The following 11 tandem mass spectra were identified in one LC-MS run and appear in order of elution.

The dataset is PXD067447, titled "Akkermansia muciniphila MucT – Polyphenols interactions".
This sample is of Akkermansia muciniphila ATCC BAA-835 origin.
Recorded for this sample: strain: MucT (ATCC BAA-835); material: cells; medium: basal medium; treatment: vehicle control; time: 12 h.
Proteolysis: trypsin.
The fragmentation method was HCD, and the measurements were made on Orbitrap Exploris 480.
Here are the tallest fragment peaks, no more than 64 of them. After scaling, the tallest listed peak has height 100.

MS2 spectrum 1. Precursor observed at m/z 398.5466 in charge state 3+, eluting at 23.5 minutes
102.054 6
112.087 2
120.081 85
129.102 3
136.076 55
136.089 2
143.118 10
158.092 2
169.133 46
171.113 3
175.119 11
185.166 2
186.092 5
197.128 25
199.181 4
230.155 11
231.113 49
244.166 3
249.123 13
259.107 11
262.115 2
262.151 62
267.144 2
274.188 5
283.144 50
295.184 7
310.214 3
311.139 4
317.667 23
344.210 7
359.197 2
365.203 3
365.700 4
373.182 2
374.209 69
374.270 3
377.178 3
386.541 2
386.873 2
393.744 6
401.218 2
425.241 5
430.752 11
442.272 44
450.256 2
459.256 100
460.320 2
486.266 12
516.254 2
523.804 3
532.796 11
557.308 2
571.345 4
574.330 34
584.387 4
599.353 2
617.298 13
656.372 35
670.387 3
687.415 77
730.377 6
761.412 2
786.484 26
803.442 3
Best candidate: EFGLLTRDSR, confident
Intensity explained: 36%; Bonds covered: 8 of 9; Taxon: Akkermansia muciniphila; Residues whose order the peaks leave open: F2-G3
Explained peaks:
102.05: a_1
112.09: R-NH3 immonium
120.08: F immonium
143.12: int. GL-CO
158.09: y_1-NH3
171.11: int. GL
175.12: y_1
249.12: a_2
259.11: b_2-H2O
262.15: y_2
267.14: y_4^2
317.67: y_5^2
365.20: y_6-H2O^2
365.70: y_6-NH3^2
373.18: int. TRD
374.21: y_6^2
377.18: y_3
430.75: y_7^2
450.26: y_8-H2O^2
486.27: int. LTRD
516.25: y_4-NH3
532.80: y_9^2
617.30: y_5-NH3

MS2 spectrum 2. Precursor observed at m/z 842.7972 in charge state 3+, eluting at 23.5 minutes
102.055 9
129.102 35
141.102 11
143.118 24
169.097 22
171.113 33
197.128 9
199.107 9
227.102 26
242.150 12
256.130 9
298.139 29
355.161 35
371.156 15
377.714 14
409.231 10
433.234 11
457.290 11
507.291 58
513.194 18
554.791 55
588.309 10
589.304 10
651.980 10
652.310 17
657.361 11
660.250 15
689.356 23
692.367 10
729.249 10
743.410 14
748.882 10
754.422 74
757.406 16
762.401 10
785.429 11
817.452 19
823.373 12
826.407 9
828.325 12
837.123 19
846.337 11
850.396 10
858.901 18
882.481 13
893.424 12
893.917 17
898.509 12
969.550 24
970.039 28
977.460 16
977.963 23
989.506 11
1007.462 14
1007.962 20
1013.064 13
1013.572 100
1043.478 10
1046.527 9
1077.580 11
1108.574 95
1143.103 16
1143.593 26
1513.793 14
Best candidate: KLMESPVLKDGDSIPVKTAVEGGR, fairly confident
Intensity explained: 33%; Bonds covered: 10 of 23; Taxon: Akkermansia muciniphila; Residues whose order the peaks leave open: K1-L2, P6-V7, K9-I14, P15-V16, A19-R24
Explained peaks:
102.06: E immonium
409.23: y_8^2
507.29: y_10^2
588.31: y_6
589.30: b_5
689.36: y_7
748.88: b_14-NH3^2
757.41: b_14^2
762.40: y_22^3
785.43: b_7
817.45: y_8
837.12: precursor-NH3^3
898.51: b_8
969.55: y_19^2
970.04: b_18^2
1013.06: y_20^2
1013.57: y_10
1077.58: y_21^2
1143.10: y_22^2
1513.79: b_14

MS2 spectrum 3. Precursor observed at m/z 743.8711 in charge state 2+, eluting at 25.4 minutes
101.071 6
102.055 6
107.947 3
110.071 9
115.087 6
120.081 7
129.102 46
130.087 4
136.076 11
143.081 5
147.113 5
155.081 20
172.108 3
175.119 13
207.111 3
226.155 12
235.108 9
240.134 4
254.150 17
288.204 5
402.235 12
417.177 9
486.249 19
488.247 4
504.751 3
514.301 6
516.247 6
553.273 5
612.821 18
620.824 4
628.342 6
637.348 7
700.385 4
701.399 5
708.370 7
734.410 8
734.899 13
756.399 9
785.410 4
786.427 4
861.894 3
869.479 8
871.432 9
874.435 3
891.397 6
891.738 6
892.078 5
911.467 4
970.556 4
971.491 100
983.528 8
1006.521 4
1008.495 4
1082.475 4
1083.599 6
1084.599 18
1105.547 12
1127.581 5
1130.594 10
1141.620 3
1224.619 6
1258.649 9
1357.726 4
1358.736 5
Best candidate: DFPGVPENGAQTVR, fairly confident
Intensity explained: 38%; Bonds covered: 6 of 13; Taxon: Akkermansia muciniphila; Residues whose order the peaks leave open: D1-F2, E7-V13
Explained peaks:
101.07: Q immonium
102.06: E immonium
120.08: F immonium
175.12: y_1
235.11: a_2
254.15: int. PGV
417.18: b_4
486.25: y_9^2
488.25: a_5
516.25: b_5
612.82: y_12^2
874.44: y_8
971.49: y_9
1127.58: y_11
Likely interfering peptide: KVQFNLQNPELR (2+, m/z 743.41): y_2 288.20, y_4 514.30, y_5 628.34, y_6 756.40, y_7 869.48, y_8 983.53, y_9 1130.59, y_10 1258.65, y_11 1357.73

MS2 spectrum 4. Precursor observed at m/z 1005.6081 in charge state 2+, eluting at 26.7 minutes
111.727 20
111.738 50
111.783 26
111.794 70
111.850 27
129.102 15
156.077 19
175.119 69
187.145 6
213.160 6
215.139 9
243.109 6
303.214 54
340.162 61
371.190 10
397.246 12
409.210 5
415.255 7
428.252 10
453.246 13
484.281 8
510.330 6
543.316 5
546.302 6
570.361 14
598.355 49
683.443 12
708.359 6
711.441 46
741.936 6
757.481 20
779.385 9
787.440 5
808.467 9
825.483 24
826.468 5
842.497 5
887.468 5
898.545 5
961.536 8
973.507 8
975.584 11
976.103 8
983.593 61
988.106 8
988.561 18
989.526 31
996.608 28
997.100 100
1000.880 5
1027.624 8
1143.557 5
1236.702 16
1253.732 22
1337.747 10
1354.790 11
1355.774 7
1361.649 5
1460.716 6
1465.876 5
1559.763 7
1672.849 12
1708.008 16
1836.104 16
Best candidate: TLLSLKTPEVIIRNEKR, confident
Intensity explained: 42%; Bonds covered: 9 of 16; Taxon: Akkermansia muciniphila; Residues whose order the peaks leave open: T1-L2, L3-S4, P8-E9, V10-R13, N14-E15
Explained peaks:
175.12: y_1
187.15: a_2
215.14: b_2
303.21: y_2
397.25: b_4-H2O
415.26: b_4
510.33: b_5-H2O
546.30: y_4
741.94: y_12^2
757.48: b_7
898.55: y_15^2
983.59: b_9
996.61: precursor-H2O^2
997.10: precursor-NH3^2
1027.62: y_8
1236.70: y_10-NH3
1253.73: y_10
1337.75: y_11-NH3
1354.79: y_11
1465.88: y_12-NH3
1708.01: b_15
1836.10: b_16
Likely interfering peptide: VIVSMKEADGEDSVVIPSH (2+, m/z 1006.50): y_1 156.08, b_2 213.16, y_2 243.11, y_3 340.16, y_4 453.25, b_7 787.44, b_9 973.51, b_15 1559.76, b_16 1672.85

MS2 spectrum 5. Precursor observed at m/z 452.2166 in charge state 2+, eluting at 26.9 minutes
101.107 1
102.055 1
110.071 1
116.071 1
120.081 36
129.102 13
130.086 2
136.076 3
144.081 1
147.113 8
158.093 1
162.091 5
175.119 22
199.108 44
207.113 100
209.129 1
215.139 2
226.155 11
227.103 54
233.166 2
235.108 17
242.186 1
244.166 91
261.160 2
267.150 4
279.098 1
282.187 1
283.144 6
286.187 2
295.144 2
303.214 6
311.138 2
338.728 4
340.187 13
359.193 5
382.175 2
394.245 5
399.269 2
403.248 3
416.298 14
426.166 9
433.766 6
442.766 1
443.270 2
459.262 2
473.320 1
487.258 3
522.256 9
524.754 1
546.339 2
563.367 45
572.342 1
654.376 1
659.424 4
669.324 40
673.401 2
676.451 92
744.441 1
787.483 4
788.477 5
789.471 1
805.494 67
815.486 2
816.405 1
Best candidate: SFFYDPK, confident
Intensity explained: 43%; Bonds covered: 5 of 6; Taxon: Akkermansia muciniphila; Residues whose order the peaks leave open: S1-F2
Explained peaks:
101.11: K immonium
120.08: F immonium
129.10: y_1-H2O
130.09: y_1-NH3
136.08: Y immonium
147.11: y_1
207.11: a_2
226.16: y_2-H2O
235.11: b_2
244.17: y_2
359.19: y_3
382.18: b_3
426.17: int. FYD
522.26: y_4
669.32: y_5

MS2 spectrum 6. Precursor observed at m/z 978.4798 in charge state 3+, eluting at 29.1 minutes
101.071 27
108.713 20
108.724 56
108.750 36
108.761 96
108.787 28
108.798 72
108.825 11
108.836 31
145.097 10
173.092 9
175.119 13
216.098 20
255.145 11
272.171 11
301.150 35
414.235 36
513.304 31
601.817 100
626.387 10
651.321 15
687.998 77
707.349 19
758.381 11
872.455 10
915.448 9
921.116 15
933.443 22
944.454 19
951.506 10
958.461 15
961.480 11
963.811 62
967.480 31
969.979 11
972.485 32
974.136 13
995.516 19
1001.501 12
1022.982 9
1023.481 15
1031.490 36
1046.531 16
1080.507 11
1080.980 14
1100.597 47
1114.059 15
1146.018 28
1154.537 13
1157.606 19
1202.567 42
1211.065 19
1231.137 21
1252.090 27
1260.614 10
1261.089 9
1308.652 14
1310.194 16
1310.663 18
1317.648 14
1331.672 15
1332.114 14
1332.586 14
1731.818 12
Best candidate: TAQLVIMDESACRTPDRLPEYTGNPR, confident
Intensity explained: 46%; Bonds covered: 15 of 25; Taxon: Akkermansia muciniphila; Residues whose order the peaks leave open: T1-A2, M7-D8, S10-R13, T14-P15, P19-E20, Y21-N24
Explained peaks:
101.07: Q immonium
145.10: a_2
173.09: b_2
175.12: y_1
255.15: y_2-NH3
272.17: y_2
301.15: b_3
414.24: b_4
513.30: b_5
601.82: y_10^2
626.39: b_6
707.35: y_6
758.38: y_13^2
872.46: b_8
921.12: y_24^3
933.44: y_8
944.45: b_17^2
958.46: y_17-NH3^2
972.49: precursor-H2O^3
1001.50: b_9
1022.98: y_18-NH3^2
1023.48: y_18-NH3^2 iso1
1031.49: y_18^2
1046.53: y_9
1080.51: y_19-NH3^2
1114.06: b_20^2
1146.02: y_20-NH3^2
1154.54: y_20^2
1202.57: y_21-NH3^2
1211.07: y_21^2
1252.09: y_22-NH3^2
1260.61: y_22^2
1317.65: y_11
1731.82: b_16

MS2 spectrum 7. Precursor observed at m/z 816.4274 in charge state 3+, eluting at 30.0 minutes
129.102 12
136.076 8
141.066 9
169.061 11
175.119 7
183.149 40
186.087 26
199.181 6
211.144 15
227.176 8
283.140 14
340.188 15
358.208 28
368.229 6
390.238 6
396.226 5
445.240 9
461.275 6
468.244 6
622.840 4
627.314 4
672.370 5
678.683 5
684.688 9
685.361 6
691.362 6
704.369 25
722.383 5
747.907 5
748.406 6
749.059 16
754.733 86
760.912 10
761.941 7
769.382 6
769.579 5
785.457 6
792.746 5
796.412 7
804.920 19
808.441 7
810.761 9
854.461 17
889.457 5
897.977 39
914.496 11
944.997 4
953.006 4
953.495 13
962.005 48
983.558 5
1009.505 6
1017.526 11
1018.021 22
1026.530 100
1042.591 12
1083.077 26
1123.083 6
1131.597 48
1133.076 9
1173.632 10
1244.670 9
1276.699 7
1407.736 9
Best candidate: ANPIEQSVNLKNMNGPVRYFR, confident
Intensity explained: 69%; Bonds covered: 12 of 20; Taxon: Akkermansia muciniphila; Residues whose order the peaks leave open: N12-F20
Explained peaks:
136.08: Y immonium
169.06: b_2-NH3
175.12: y_1
183.15: int. PI-CO
186.09: b_2
211.14: int. PI
283.14: b_3
340.19: int. PIE
368.23: a_4
396.23: b_4
468.24: int. PIEQ
627.31: y_10^2
691.36: y_11^2
722.38: y_18^3
747.91: y_12^2
748.41: y_12^2 iso1
754.73: y_19^3
792.75: y_20^3
796.41: y_13-NH3^2
804.92: y_13^2
854.46: y_14^2
889.46: y_15-NH3^2
897.98: y_15^2
953.01: y_16-H2O^2
953.50: y_16-NH3^2
962.01: y_16^2
1017.53: y_17-H2O^2
1018.02: y_17-NH3^2
1026.53: y_17^2
1083.08: y_18^2
1123.08: y_19-NH3^2
1131.60: y_19^2

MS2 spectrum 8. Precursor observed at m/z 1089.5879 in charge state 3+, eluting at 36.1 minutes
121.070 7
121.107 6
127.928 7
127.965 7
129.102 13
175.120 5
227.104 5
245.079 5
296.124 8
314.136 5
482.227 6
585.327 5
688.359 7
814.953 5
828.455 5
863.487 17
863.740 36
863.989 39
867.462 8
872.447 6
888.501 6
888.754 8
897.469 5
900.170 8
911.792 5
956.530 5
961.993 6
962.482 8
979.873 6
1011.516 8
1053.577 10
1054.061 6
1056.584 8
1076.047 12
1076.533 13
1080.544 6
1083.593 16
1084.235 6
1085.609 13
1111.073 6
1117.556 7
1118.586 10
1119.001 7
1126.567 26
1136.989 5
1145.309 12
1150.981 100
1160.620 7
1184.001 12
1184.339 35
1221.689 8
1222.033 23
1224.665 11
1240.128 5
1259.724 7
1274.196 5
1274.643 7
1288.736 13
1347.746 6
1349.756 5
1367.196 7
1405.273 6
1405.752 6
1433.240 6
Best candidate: VTEKDFVKVDGRHMTPMEEVVVLLNKPR, fairly confident
Intensity explained: 12%; Bonds covered: 10 of 27; Taxon: Akkermansia muciniphila; Residues whose order the peaks leave open: V1-E3, G11-T15, P16-P27
Explained peaks:
175.12: y_1
872.45: b_15^2
979.87: y_25^3
1053.58: y_18^2
1083.59: precursor-H2O^3
1111.07: y_19^2
1160.62: y_20^2
1224.67: y_21^2
1274.20: y_22^2
1347.75: y_23^2
1405.27: y_24^2

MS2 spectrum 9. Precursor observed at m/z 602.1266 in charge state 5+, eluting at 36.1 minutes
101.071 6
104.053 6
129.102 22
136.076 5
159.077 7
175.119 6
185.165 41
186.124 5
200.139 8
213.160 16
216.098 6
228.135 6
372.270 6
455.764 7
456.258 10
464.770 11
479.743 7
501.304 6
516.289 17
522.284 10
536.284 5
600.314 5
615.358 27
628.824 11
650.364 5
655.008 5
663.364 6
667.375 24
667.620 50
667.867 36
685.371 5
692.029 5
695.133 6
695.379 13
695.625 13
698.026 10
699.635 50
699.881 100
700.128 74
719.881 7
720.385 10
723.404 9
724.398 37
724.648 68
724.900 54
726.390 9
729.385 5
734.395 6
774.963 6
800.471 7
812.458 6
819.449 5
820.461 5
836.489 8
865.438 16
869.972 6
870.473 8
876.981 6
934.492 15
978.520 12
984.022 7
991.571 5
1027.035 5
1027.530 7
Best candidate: KMRDVAQEIQGLSVSQATDILSYTPKK, fairly confident
Intensity explained: 12%; Bonds covered: 8 of 26; Taxon: Akkermansia muciniphila; Residues whose order the peaks leave open: K1-E8, S13-V14, S15-I20, S22-K27
Explained peaks:
101.07: Q immonium
104.05: M immonium
129.10: y_1-H2O
136.08: Y immonium
479.74: b_8^2
536.28: b_9^2
600.31: b_10^2
628.82: b_11^2
685.37: b_12^2
719.88: b_13-H2O^2
720.39: b_13-H2O^2 iso1
723.40: y_6
726.39: y_13^2
819.45: y_15^2
836.49: y_7
Likely interfering peptide: IVEPERTILFRVPWIDDQGKVQVNR (5+, m/z 602.34): y_1 175.12, b_2 213.16, y_4 516.29, y_5 615.36, b_6 724.40, y_7 800.47

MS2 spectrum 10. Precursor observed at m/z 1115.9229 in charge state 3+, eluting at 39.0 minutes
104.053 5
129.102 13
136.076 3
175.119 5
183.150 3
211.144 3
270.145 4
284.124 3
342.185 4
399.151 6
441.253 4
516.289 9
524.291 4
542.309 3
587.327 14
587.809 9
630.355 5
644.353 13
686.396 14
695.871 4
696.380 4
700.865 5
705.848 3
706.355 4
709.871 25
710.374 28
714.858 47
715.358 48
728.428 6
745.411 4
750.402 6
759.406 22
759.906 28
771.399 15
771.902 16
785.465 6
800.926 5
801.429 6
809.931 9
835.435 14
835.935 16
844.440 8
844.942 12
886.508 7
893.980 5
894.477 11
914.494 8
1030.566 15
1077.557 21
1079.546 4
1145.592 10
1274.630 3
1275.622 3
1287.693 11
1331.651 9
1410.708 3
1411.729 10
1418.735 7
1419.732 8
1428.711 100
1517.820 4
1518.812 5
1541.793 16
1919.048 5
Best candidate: KVGIGSSVGEYPLMVTSVLPGEDGSTVVAGNAVR, confident
Intensity explained: 85%; Bonds covered: 19 of 33; Taxon: Akkermansia muciniphila; Residues whose order the peaks leave open: K1-V8, G9-E10, S17-V18, G24-S25, T26-V27, G30-V33
Explained peaks:
104.05: M immonium
136.08: Y immonium
175.12: y_1
211.14: b_2-NH3
284.12: int. PGE
342.19: int. PLM
399.15: int. PGED
441.25: int. PLMV
516.29: y_5
587.33: y_6
587.81: b_12^2
644.35: b_13^2
686.40: y_7
700.87: b_14-H2O^2
705.85: y_15-H2O^2
706.36: y_15-H2O^2 iso1
709.87: b_14^2
710.37: b_14^2 iso1
714.86: y_15^2
715.36: y_15^2 iso1
728.43: b_8
750.40: b_15-H2O^2
759.41: b_15^2
759.91: b_15^2 iso1
771.40: y_16^2
771.90: y_16^2 iso1
800.93: b_16-H2O^2
801.43: b_16-H2O^2 iso1
809.93: b_16^2
844.44: b_17-H2O^2
844.94: b_17-H2O^2 iso1
886.51: y_9
893.98: b_18-H2O^2
894.48: b_18-H2O^2 iso1
914.49: b_10
1030.57: y_11
1077.56: b_11
1145.59: y_12
1274.63: y_13
1275.62: y_13 iso1
1287.69: b_13
1331.65: y_14
1410.71: y_15-H2O
1418.74: b_14
1419.73: b_14 iso1
1428.71: y_15
1541.79: y_16

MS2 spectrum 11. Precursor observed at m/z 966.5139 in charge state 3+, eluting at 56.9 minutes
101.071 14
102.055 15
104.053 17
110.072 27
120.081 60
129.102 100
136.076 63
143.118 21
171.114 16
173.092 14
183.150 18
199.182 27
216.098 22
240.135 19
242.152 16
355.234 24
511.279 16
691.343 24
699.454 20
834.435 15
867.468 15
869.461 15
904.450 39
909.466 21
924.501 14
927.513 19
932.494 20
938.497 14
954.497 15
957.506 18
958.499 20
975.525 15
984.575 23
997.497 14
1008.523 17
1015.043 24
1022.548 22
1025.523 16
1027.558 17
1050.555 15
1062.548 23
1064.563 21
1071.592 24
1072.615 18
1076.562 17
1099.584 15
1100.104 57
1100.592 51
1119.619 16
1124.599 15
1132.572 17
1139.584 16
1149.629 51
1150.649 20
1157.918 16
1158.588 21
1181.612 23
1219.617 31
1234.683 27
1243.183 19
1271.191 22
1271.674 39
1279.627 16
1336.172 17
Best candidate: GAVEGWVAVVRPGNILFEVGGVTESQAR, fairly confident
Intensity explained: 26%; Bonds covered: 10 of 27; Taxon: Akkermansia muciniphila; Residues whose order the peaks leave open: G1-E4, G5-W6, V10-R11, P12-L16, E18-V19, G20-V22, T23-R28
Explained peaks:
101.07: a_2
102.06: E immonium
120.08: F immonium
691.34: y_6
869.46: b_9
904.45: y_9
1015.04: y_19^2
1064.56: y_20^2
1100.10: y_21^2
1124.60: b_11
1132.57: y_11
1149.63: y_22^2
1271.19: y_24^2
1279.63: y_12